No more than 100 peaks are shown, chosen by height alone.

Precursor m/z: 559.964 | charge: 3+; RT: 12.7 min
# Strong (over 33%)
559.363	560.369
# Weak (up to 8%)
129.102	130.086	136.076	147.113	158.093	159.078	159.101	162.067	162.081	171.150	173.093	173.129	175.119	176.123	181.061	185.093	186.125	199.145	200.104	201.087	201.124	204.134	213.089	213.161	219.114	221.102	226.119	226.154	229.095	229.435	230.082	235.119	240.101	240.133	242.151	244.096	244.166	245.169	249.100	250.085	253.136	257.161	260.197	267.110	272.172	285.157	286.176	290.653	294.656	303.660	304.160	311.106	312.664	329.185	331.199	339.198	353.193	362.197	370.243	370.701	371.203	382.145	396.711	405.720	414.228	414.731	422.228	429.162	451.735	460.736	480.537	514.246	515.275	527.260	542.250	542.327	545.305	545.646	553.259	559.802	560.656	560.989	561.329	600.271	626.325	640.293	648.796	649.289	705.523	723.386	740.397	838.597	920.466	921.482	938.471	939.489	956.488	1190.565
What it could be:
#1 RGAHTTVSQPQPSPSK (high)
Theoretical neutral mass: 1676.8594 Da
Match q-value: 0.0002
Taxon: Mus musculus
Observed mass: 1676.870 Da
Fragment annotation: y1-H2O at 129.10, y1-NH3 at 130.09, y1 at 147.11, b5-H2O++ at 253.14, b6-H2O++ at 303.66, b6-H2O++ 13C at 304.16, b6++ at 312.66, y3 at 331.20, b7-H2O++ at 353.19, b7++ at 362.20, y7++ at 370.70, y7++ 13C at 371.20, b8-H2O++ at 396.71, b8++ at 405.72, b4 at 422.23, b9-H2O++ at 460.74, y5 at 515.28, y6-NH3 at 626.33, b7 at 723.39, y7 at 740.40, b9-H2O at 920.47, b9 at 938.47

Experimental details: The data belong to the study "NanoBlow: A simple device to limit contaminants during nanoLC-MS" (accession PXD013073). Taxonomy: Mus musculus. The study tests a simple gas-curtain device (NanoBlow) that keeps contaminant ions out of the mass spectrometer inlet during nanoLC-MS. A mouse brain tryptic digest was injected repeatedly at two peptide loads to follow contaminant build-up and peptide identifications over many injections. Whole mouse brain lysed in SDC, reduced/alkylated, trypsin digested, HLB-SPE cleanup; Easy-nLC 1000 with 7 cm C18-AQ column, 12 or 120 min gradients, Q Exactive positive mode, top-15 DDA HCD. Recorded for this sample: material: brain tryptic digest; dose: 100 ng peptide injected. Enzyme: trypsin. Fragmentation by HCD; spectra measured on Q Exactive.